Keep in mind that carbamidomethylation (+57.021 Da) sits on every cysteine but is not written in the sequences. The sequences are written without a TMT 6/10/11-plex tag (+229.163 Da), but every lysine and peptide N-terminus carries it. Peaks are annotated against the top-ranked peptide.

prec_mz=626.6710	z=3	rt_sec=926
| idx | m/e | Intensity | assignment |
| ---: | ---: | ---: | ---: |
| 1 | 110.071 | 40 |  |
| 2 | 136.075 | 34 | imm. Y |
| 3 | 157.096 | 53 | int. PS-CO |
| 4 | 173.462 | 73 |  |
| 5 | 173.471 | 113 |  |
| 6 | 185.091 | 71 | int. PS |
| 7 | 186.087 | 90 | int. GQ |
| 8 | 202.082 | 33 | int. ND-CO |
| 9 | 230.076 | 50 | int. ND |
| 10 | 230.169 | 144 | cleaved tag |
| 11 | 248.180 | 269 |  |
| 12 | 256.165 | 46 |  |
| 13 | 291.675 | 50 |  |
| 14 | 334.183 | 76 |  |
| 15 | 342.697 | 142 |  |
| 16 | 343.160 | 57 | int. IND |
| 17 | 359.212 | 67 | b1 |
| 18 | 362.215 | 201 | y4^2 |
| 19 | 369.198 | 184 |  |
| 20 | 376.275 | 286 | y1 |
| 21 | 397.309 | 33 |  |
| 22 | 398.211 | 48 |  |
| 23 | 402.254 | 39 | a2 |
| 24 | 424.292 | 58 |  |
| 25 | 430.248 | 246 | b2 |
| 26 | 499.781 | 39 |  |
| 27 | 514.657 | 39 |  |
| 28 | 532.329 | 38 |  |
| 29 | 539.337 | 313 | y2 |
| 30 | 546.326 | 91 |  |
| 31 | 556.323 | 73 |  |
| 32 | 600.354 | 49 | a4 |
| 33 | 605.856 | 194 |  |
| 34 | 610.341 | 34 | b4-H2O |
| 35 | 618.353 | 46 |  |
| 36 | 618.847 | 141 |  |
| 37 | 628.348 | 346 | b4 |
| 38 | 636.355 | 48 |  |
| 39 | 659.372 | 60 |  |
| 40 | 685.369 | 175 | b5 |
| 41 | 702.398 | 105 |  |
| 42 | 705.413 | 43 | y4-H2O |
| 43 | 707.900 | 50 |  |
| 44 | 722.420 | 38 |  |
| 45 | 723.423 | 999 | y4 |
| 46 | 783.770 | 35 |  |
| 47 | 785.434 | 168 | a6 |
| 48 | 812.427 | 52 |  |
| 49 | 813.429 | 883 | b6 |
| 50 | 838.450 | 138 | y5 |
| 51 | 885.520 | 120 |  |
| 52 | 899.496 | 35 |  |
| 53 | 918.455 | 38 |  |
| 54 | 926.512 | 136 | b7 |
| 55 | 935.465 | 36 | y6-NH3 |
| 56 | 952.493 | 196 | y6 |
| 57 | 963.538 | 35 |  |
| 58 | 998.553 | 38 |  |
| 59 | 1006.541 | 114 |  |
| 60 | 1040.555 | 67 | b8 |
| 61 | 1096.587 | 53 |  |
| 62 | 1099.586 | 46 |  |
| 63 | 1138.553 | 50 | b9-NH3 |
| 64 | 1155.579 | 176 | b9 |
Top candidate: EAPTGQINDPSYK
How sure: very strong
Other contenders: -
Chemical formula: C77[13C]8H134N18[15N]2O27 | Theoretical neutral mass: 1876.9936 Da | Precursor mass error: -1.3 ppm | Intensity explained: 66% | Neutral mass: 1876.991 Da | Order not shown by the fragments: P3-T4, P10-S11

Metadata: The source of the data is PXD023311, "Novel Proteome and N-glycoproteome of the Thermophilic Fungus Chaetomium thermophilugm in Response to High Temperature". The material is from Thermochaetoides thermophila. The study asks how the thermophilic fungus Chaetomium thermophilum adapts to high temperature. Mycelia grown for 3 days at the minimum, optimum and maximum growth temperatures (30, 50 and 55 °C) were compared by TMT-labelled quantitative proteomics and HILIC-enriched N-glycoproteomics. Sample conditions: strain: CGMCC 3.17990; material: mycelium; medium: CCM medium; time: 3 days growth; temperature: 30, 50 and 55 °C mixed in one TMT set; fraction: 10. Enzyme: trypsin. Spectra were acquired by HCD fragmentation; the instrument was Q Exactive Plus.